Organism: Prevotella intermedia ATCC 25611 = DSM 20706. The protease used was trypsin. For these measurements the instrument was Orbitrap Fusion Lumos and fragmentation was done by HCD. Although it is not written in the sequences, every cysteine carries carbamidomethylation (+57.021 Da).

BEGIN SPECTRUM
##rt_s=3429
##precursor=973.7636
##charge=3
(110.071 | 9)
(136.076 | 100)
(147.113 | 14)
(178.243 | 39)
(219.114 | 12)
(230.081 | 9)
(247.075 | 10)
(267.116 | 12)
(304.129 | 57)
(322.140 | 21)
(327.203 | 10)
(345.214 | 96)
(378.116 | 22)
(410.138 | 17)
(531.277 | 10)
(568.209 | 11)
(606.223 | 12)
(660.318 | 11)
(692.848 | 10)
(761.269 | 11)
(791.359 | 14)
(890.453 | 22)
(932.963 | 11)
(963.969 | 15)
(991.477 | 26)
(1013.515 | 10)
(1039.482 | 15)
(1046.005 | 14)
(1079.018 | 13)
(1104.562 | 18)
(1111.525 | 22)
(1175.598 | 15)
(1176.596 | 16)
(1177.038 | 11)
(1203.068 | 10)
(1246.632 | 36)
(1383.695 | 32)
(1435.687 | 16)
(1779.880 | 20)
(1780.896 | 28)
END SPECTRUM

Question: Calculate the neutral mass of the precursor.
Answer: Applying (m/z − 1.00728) × 3 yields 2918.269 Da.

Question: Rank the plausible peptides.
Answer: GTYMDMMYM(ox)PDALHAAISLMEADPTK
ID confidence: 85%
Also possible: GTYMDMM(ox)YMPDALHAAISLMEADPTK (prob. 10%); GTYMDM(ox)MYMPDALHAAISLMEADPTK (prob. 5%)
The site of the modification is ambiguous.

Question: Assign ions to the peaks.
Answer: [(110.071, "Imm-H"), (136.076, "Imm-Y"), (147.113, "y1"), (247.075, "int(MD)"), (304.129, "b3-H2O"), (322.140, "b3"), (327.203, "y3-H2O"), (345.214, "y3"), (378.116, "int(MDM)"), (410.138, "int(YMD)"), (531.277, "y5"), (568.209, "b5"), (660.318, "y6"), (791.359, "y7"), (890.453, "y17++"), (963.969, "y18++"), (991.477, "y9"), (1104.562, "y10"), (1175.598, "y11"), (1176.596, "y11 M+1"), (1246.632, "y12"), (1383.695, "y13")]

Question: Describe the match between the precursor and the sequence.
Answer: The deviation from the calculated m/z of 973.7629 is +0.7 ppm.

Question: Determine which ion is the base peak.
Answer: m/z 136.076 is Imm-Y: the immonium ion of tyrosine.

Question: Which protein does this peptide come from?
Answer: L-threonine 3-dehydrogenase (PI172_0022, A0AAD1BG63), residues 220 to 245; it is shared, with other genes numbering 5.